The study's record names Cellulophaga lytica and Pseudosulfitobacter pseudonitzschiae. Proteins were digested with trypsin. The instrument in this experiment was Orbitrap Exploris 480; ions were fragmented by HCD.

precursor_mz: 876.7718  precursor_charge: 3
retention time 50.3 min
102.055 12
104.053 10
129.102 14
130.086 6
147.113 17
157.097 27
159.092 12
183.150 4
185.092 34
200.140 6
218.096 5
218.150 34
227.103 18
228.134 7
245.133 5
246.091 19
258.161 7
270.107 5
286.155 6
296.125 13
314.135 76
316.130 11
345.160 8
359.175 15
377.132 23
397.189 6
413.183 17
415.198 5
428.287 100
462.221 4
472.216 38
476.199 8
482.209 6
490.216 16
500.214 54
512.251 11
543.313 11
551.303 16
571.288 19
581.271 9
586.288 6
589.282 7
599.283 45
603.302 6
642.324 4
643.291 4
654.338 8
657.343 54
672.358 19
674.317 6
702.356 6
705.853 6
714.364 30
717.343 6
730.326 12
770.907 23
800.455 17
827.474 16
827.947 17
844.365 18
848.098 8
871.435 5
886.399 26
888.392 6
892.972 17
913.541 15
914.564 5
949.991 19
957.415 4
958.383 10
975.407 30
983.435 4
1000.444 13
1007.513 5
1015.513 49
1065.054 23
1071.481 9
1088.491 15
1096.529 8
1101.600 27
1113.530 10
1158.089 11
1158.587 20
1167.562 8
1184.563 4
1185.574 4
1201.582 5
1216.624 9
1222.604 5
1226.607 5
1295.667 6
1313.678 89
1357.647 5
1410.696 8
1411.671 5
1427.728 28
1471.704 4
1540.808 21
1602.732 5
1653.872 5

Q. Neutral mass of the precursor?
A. The expression (m/z − 1.00728) × 3 evaluates to 2627.294 Da.

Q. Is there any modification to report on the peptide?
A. No modification to report.

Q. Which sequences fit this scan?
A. SPEWVMNMILNPDGMLKEDPIAK (99%)

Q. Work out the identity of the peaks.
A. 428.287 -> y4; 1313.678 -> y12; 314.135 -> b3; 500.214 -> b4; 657.343 -> y12++; 1015.513 -> y18++; 599.283 -> b5; 218.150 -> y2; 185.092 -> b2; 975.407 -> b8; 714.364 -> y13++; 1427.728 -> y13; 1101.600 -> y10; 157.097 -> a2; 1065.054 -> y19++; 770.907 -> y14++; 377.132 -> int. MNM; 1540.808 -> y14; 1158.587 -> y20++ isotope; 949.991 -> y17++; 246.091 -> int. MN; 571.288 -> a5; 672.358 -> y6; 227.103 -> int. PE; 844.365 -> b7; 800.455 -> y7; 892.972 -> y16++; 147.113 -> y1; 413.183 -> int. PEW; 551.303 -> y10++; 490.216 -> int. MNMI; 1088.491 -> b9; 913.541 -> y8; 359.175 -> int. NMI; 129.102 -> y1-H2O; 296.125 -> b3-H2O; 159.092 -> imm. W; 730.326 -> b6; 102.055 -> imm. E; 316.130 -> int. EW; 512.251 -> int. PEWV; 543.313 -> y5; 1158.089 -> y20++; 104.053 -> imm. M; 958.383 -> b8-NH3; 1216.624 -> y11; 581.271 -> b5-H2O; 345.160 -> int. VMN; 476.199 -> int. VMNM; 1410.696 -> y13-NH3; 258.161 -> int. WV-CO; 228.134 -> int. LN; 130.086 -> y1-NH3; 482.209 -> b4-H2O; 286.155 -> int. WV; 1295.667 -> y12-H2O; 200.140 -> y2-H2O; 705.853 -> y13-NH3++; 397.189 -> int. EWV-H2O; 1201.582 -> b10; 270.107 -> int. PDG; 1222.604 -> y21++; 415.198 -> int. EWV; 218.096 -> int. MN-CO; 245.133 -> int. MI; 643.291 -> int. PEWVM

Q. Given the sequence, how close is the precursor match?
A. Using the theoretical m/z of 876.7672, one obtains an error of +5.3 ppm.